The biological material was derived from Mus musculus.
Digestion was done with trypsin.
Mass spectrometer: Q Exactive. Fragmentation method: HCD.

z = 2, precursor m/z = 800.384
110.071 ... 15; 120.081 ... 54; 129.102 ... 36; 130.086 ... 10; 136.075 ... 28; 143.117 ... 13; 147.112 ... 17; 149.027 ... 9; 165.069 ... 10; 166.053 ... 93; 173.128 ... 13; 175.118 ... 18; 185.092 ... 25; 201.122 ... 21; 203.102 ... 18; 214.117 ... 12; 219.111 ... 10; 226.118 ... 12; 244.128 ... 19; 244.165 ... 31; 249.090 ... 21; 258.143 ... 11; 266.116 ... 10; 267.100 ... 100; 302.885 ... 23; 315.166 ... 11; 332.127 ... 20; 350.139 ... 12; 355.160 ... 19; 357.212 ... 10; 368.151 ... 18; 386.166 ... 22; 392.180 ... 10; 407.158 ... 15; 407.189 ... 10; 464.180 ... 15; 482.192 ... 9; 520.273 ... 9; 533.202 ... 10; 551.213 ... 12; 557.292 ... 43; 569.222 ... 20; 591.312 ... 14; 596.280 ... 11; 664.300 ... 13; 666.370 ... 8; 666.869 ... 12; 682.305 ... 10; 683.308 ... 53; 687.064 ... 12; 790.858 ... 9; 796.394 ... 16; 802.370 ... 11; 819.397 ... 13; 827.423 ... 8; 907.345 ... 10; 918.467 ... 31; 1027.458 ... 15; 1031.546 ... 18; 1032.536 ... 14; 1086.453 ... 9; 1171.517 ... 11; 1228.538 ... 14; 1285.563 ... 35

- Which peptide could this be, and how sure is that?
  KDLYANNVLSGGTTM[Oxidation] - secure

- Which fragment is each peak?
  166.053 y1 +M[Oxidation] | 267.100 y2 +T | 368.151 y3 +T | 482.192 y5 +GG | 569.222 y6 +S | 682.305 y7 +L | 244.128 b2 +KD | 357.212 b3 +L | 520.273 b4 +Y | 591.312 b5 +A | 819.397 b7 +NN | 918.467 b8 +V | 1031.546 b9 +L | 203.102 y2-CH4SO | 249.090 y2-H2O | 350.139 y3-H2O | 407.158 y4-H2O | 464.180 y5-H2O | 551.213 y6-H2O | 664.300 y7-H2O | 226.118 b2-H2O | 802.370 b7-NH3 | 173.128 internal-LS-CO | 201.122 internal-LS | 214.117 internal-NV | 258.143 internal-LSG | 315.166 internal-LSGG | 392.180 internal-DLY | 136.075 Imm-Y

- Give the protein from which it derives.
  Actin, aortic smooth muscle (Acta2, P62737), residues 293 to 307 (shared; other genes: 3).

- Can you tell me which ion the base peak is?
  m/z 267.100 = y2; the last 2 residues (TM), charge 1+.

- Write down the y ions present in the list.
  y1, y2, y3, y5, y6 and y7.